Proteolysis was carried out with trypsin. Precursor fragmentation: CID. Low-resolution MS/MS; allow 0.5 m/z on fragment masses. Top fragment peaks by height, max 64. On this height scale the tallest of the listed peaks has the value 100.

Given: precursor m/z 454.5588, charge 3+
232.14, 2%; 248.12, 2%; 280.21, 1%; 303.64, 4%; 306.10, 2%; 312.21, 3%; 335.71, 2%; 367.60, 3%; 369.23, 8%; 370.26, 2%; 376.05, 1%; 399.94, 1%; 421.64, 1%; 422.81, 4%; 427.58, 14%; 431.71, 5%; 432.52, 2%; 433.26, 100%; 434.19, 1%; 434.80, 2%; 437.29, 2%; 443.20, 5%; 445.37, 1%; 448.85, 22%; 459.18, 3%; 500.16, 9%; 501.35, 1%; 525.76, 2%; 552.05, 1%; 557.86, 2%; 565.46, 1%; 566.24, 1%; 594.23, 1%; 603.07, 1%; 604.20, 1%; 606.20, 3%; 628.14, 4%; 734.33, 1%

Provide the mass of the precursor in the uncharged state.
Neutral mass: 1360.655 Da; formula: (m/z − 1.00728) × 3.

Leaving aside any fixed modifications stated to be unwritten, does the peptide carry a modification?
Yes. What should be reported: a TMT 6/10/11-plex tag on the N-terminus and oxidation on M3.

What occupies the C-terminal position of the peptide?
Arginine, R.

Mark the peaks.
232.14 y(2), 369.23 y(3), 500.16 y(4), 628.14 y(5), 459.18 b(2), 606.20 b(3), 367.60 b(4)^2, 431.71 b(5)^2, 422.81 b(5)-18^2, 448.85 precursor-18^3, 370.26 y(3) isotope, 501.35 y(4) isotope

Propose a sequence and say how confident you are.
[TMT6plex]-TQM[Oxidation]QQMHGR
Est. probability: 99%
Next best: none close

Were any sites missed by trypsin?
No.

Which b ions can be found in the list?
b2, b3, b4 and b5.

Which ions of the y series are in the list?
y2, y3, y4 and y5.